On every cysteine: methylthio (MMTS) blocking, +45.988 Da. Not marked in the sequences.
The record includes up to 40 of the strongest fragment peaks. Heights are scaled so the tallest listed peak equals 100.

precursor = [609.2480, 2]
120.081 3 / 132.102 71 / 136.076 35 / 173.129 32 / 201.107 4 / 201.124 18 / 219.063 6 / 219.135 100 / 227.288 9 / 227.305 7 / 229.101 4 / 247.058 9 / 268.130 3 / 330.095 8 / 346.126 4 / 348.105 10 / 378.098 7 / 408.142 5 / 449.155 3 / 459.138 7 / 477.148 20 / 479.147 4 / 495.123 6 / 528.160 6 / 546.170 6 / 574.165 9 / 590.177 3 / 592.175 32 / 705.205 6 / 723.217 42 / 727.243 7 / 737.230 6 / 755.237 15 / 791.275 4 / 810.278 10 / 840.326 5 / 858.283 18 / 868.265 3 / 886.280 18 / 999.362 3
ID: MPCTEDYLSL
Conf.: 99%
Modified residues: only the fixed ones
Elemental formula: C51H80N10O18S3
Calculated monoisotopic mass: 1216.4814 Da
Precursor error: +0.0 ppm
Matched intensity: 79%
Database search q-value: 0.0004
Source protein: Albumin (ALB, P02769)
Location: 469-478
Termini: one end was not made by the enzyme
Order not shown by the fragments: M1-P2, E5-D6
Interpreted peaks:
120.081 3 <unassigned> / 132.102 71 <y1> / 136.076 35 <immonium Y> / 173.129 32 <unassigned> / 201.107 4 <a2> / 201.124 18 <y2-H2O> / 219.063 6 <internal PC-CO> / 219.135 100 <y2> / 227.288 9 <unassigned> / 227.305 7 <unassigned> / 229.101 4 <b2> / 247.058 9 <internal PC> / 268.130 3 <unassigned> / 330.095 8 <internal PCT-H2O> / 346.126 4 <internal TED> / 348.105 10 <internal PCT> / 378.098 7 <b3> / 408.142 5 <internal EDY> / 449.155 3 <unassigned> / 459.138 7 <unassigned> / 477.148 20 <internal PCTE> / 479.147 4 <b4> / 495.123 6 <internal CTED> / 528.160 6 <unassigned> / 546.170 6 <unassigned> / 574.165 9 <unassigned> / 590.177 3 <b5-H2O> / 592.175 32 <internal PCTED> / 705.205 6 <b6-H2O> / 723.217 42 <b6> / 727.243 7 <unassigned> / 737.230 6 <unassigned> / 755.237 15 <internal PCTEDY> / 791.275 4 <unassigned> / 810.278 10 <unassigned> / 840.326 5 <unassigned> / 858.283 18 <a7> / 868.265 3 <b7-H2O> / 886.280 18 <b7> / 999.362 3 <b8>

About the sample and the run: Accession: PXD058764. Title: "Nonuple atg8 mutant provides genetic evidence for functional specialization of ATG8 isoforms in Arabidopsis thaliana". This one is from Arabidopsis thaliana. Enzyme: trypsin. Peptides were fragmented with HCD and the spectra were recorded on Orbitrap Exploris 480.